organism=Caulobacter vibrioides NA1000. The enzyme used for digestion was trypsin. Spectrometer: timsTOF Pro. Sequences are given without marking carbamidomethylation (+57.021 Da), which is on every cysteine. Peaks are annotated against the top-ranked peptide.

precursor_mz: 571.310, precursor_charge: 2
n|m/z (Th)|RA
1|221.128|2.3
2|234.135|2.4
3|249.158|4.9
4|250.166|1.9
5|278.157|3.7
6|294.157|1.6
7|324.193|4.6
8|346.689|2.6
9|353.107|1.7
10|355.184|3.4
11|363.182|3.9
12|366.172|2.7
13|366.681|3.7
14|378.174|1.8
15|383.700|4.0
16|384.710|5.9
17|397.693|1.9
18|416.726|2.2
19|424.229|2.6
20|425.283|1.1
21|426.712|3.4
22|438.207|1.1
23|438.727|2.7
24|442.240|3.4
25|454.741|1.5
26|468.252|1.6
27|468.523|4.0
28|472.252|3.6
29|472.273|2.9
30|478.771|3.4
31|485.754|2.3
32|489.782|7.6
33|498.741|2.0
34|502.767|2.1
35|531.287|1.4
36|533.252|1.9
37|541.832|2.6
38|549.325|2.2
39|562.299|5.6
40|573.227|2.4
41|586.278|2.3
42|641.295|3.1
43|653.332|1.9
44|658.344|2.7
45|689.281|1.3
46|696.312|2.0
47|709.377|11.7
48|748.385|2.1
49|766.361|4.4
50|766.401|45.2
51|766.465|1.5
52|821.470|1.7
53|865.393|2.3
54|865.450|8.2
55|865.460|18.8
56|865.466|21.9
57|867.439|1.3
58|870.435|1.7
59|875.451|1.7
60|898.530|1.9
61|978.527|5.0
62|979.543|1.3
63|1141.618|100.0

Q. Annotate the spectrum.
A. 249.158 -> a2, 294.157 -> internal VGH, 355.184 -> y7^2+, 383.700 -> y8^2+, 424.229 -> y9-H2O^2+, 468.252 -> y5-NH3, 489.782 -> y10^2+, 562.299 -> prec-H2O^2+, 709.377 -> y7, 748.385 -> y8-H2O, 766.401 -> y8, 865.466 -> y9, 870.435 -> b9, 1141.618 -> prec

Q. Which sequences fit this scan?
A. {"YLVGHSVGGPR": 0.98}

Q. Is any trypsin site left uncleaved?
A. None present.

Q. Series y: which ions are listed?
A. y7, y8, y9 and y10.

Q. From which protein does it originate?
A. Polysaccharide autokinase-related protein hfsB (hfsB, A0A0H3CAV0), residues 115 to 125.